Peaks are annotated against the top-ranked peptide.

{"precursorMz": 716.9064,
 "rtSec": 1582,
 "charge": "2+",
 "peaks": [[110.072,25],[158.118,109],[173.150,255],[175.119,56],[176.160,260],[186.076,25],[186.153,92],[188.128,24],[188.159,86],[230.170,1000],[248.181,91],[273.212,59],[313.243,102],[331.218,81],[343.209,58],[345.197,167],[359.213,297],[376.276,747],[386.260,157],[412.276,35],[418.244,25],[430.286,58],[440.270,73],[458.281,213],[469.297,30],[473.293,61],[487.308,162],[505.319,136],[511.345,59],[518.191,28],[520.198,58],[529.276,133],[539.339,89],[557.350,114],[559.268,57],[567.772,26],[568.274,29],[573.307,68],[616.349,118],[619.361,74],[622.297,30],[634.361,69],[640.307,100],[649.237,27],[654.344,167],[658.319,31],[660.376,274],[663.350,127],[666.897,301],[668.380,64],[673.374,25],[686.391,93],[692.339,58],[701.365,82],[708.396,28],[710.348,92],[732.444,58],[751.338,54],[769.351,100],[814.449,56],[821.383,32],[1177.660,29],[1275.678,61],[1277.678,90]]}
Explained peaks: 376.276 = y1, 505.319 = y2, 619.361 = y3, 732.444 = y4, 345.197 = b1, 573.307 = b2, 701.365 = b3, 814.449 = b4, 529.276 = b6(2+), 487.308 = y2-18, 673.374 = a3, 708.396 = parent-17(2+), 230.170 = intact tag
Call: [TMT6plex]-DK[Succinyl]QLNEK[TMT6plex], high
Mods: a TMT 6/10/11-plex tag on the N-terminus, succinylation on K2 and a TMT 6/10/11-plex tag on K7 | Molecular formula: C56[13C]8H107N13[15N]2O21 | Precursor mass error: +0.5 ppm | Explained intensity: 37% | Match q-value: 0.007 | Neutral mass: 1431.798 Da | Residues whose order the peaks leave open: none

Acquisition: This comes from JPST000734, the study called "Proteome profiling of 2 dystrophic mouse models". Derived from Mus musculus. Recorded for this sample: strain: C57BL/6 background; material: tibialis anterior muscle; health: mixed: healthy and Duchenne muscular dystrophy models; time: 80 weeks of age; multiplexed genotypes: wild type, mdx, mdx52 (3 mice each); fraction: IEF fraction 26. Protease used: trypsin. Run on Q Exactive, fragmented with HCD.